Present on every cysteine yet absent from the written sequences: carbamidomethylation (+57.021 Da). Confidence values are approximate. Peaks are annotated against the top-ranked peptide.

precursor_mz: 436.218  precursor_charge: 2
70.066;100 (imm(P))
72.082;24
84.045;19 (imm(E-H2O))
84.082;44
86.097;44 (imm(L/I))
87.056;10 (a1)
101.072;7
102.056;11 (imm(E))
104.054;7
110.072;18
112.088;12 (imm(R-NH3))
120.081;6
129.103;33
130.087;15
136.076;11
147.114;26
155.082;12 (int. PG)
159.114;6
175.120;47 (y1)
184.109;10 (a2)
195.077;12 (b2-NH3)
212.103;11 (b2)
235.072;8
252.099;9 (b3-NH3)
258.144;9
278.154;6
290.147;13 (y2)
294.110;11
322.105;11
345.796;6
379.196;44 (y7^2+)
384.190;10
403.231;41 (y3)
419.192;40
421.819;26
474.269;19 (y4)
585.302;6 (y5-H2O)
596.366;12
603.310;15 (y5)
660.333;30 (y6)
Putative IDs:
1. NPGEALDR (0.99)
Mods: none
Formula: C35H58N12O14
Calculated monoisotopic mass: 870.4195 Da
Intensity explained: 58%
Cleavages seen: 7 of 7
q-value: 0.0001
From protein: Phosphatidylinositol 4,5-bisphosphate 3-kinase catalytic subunit delta isoform (PIK3CD, O00329)
Protein positions: 863-870
Taxon: Homo sapiens

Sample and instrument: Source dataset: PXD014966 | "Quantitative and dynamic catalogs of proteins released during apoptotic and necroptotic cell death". Sample source (organism): Homo sapiens. Conditions of this sample: time: 7 h; method: label-free. Cleaved with trypsin. Fragmentation | HCD.